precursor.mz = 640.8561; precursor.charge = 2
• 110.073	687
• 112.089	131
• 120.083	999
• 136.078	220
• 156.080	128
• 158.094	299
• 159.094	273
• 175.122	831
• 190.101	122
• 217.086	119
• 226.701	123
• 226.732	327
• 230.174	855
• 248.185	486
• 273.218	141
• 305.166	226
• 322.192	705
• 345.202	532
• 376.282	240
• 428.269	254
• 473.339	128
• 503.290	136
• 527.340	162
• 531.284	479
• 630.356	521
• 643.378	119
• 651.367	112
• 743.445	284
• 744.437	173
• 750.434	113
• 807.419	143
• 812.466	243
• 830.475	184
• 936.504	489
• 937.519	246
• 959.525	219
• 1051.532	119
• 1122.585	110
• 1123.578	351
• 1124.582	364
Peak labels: y1 +R = 175.12, y2 +F = 322.19, y5 +LSE = 651.37, y6 +V = 750.43, y7 +W = 936.50, b1 +[+229.1629]-D = 345.20, b2 +W = 531.28, b3 +V = 630.36, b4 +L = 743.45, b5 +S = 830.48, b6 +E = 959.53, y1-NH3 = 158.09, y2-NH3 = 305.17, b5-H2O = 812.47, a2 = 503.29, internal-SE = 217.09, immonium R-NH3 = 112.09, immonium F = 120.08, immonium W = 159.09, whole tag = 230.17, b4 isotope = 744.44, y7 isotope = 937.52
Candidate peptides:
1. [+229.1629]-DWVLSEFR [0.99]
Elemental formula: C57[13C]4H90N13[15N]O16 | Theoretical neutral mass: 1279.6764 Da | Bond coverage: 7 of 7 | Order not fixed by the main ion series: none

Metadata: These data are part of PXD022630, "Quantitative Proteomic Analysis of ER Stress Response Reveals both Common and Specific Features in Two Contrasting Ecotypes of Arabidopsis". Sample from Arabidopsis thaliana. Recorded for this sample: material: whole seedlings. Enzymatic digestion was performed using trypsin. Recorded with HCD fragmentation (instrument: Q Exactive).